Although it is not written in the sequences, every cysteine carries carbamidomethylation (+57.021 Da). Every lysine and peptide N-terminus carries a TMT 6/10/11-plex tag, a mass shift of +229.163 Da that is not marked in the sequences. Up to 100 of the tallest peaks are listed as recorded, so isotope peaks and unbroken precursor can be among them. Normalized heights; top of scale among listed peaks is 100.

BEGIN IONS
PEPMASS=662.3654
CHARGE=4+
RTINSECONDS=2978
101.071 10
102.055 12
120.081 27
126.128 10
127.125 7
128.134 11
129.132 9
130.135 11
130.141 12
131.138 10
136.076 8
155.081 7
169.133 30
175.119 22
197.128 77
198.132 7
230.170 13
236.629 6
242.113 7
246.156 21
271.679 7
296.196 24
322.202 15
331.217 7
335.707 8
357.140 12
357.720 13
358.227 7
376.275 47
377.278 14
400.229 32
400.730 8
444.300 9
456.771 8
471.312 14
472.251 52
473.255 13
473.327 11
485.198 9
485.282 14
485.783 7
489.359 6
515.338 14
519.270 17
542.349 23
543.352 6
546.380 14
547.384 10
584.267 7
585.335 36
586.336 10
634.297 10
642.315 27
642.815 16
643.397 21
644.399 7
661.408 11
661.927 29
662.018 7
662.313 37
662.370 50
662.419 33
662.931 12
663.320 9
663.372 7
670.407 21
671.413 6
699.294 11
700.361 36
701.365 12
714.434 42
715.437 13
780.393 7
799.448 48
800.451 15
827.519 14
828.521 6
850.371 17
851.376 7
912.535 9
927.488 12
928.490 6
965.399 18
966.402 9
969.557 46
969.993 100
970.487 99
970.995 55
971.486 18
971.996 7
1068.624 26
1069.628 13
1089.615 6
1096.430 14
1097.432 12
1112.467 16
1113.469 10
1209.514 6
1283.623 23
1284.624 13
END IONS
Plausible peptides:
* QLAQELGVPVVPGSN[+0.9840]GAVDIPEAR, probability 0.99
Monoisotopic mass: 2645.4227 Da; Bond coverage: 15 of 23; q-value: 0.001; Neutral mass: 2645.432 Da
Assignments:
immonium Q 101.071
immonium E 102.055
tag reporter 126.128
tag reporter 127.125
tag reporter 128.134
tag reporter 129.132
tag reporter 130.135
tag reporter 130.141
tag reporter 131.138
y_1 175.119
whole tag 230.170
y_4++ 236.629
internal-PGS 242.113
y_2 246.156
internal-VPV 296.196
internal-PGSN[+0.9840] 357.140
b_1 358.227
b_2 471.312
y_4 472.251
y_4 M+1 473.255
internal-PGSN[+0.9840]GA 485.198
b_3 542.349
b_3 M+1 543.352
y_5 585.335
y_5 M+1 586.336
y_13++ 642.315
y_13++ M+1 642.815
b_4 670.407
b_4 M+1 671.413
y_6 700.361
y_6 M+1 701.365
b_5 799.448
b_5 M+1 800.451
b_6 912.535
y_9 927.488
y_9 M+1 928.490
b_7 969.557
b_8 1068.624
b_8 M+1 1069.628
y_13 1283.623
y_13 M+1 1284.624

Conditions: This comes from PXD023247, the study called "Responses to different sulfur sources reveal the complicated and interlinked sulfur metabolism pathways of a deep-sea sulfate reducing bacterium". Sample source (organism): Oceanidesulfovibrio marinus. Conditions of this sample: run type: fraction series; strain: CS1; material: cells. Protease: trypsin. Fragmentation by HCD; spectra measured on Q Exactive Plus.